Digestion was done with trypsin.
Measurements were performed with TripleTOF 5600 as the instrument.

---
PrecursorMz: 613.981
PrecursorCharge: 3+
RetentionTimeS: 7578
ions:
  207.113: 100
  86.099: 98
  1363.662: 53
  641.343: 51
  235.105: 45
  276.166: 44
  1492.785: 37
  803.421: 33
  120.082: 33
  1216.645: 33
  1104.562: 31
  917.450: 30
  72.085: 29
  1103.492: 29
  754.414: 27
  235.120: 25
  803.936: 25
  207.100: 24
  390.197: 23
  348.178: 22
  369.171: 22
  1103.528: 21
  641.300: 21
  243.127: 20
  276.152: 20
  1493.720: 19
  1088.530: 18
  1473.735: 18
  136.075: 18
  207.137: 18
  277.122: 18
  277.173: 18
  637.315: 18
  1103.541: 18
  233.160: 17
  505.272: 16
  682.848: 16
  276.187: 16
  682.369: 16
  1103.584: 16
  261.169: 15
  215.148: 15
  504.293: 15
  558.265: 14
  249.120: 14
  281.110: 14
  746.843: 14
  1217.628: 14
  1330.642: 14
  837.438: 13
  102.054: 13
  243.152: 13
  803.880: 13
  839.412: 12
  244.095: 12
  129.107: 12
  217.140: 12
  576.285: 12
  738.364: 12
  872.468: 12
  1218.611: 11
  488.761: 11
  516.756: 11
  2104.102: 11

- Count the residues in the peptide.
  Residue count: 15.

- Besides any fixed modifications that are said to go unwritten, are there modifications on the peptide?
  No reportable modification.

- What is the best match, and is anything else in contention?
  SFIEFLADYLHLDTR (0.99)

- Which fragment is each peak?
  207.113 [a2] | 86.099 [imm(L/I)] | 1363.662 [y11] | 641.343 [y5] | 235.105 [b2] | 276.166 [y2] | 1492.785 [y12] | 803.421 [y13(2+)] | 120.082 [imm(F)] | 1216.645 [y10] | 917.450 [y7] | 754.414 [y6] | 803.936 [y13(2+) M+1] | 390.197 [internal FIE] | 136.075 [imm(Y)] | 277.122 [internal EF] | 277.173 [y2 M+1] | 1103.541 [y9] | 682.369 [y11(2+)] | 504.293 [y4] | 249.120 [internal EF-28] | 1217.628 [y10 M+1] | 102.054 [imm(E)] | 738.364 [y12-17(2+)] | 1218.611 [y10 M+2] | 516.756 [y8(2+)]